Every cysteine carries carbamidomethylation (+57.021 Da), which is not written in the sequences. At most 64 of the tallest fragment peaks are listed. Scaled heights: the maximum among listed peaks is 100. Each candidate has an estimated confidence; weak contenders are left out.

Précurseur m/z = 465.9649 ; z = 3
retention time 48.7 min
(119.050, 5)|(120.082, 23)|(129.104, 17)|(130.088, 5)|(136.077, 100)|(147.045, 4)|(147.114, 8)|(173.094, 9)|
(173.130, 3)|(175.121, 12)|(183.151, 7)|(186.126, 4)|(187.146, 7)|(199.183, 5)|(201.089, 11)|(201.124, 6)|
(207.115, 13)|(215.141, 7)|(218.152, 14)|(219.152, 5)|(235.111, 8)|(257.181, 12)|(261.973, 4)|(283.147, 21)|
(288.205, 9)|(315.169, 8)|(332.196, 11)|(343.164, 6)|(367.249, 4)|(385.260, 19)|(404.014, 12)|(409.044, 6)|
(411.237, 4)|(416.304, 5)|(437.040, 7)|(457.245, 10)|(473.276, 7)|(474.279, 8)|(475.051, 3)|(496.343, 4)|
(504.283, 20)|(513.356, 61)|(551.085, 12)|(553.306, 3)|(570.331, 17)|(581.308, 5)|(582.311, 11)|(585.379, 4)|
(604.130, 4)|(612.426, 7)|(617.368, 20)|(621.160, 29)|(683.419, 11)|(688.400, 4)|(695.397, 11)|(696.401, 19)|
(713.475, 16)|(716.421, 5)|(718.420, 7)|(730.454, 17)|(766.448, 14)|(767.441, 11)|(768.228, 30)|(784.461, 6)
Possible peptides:
* KVNDILTVPLRK (99%)
Share of listed intensity explained: 27%
Bonds covered: 7 of 11
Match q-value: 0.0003
Explained peaks: 129.104 [y1-H2O], 130.088 [y1-NH3], 147.114 [y1], 257.181 [y4^2], 343.164 [int(NDI)], 367.249 [int(PLR)], 416.304 [y3], 457.245 [b4], 513.356 [y4], 553.306 [b5-NH3], 570.331 [b5], 612.426 [y5], 683.419 [b6], 713.475 [y6], 766.448 [b7-H2O], 767.441 [b7-NH3], 784.461 [b7]

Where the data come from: Digestion of the proteins employed trypsin. Precursors were fragmented using HCD; instrument: Orbitrap Fusion Lumos.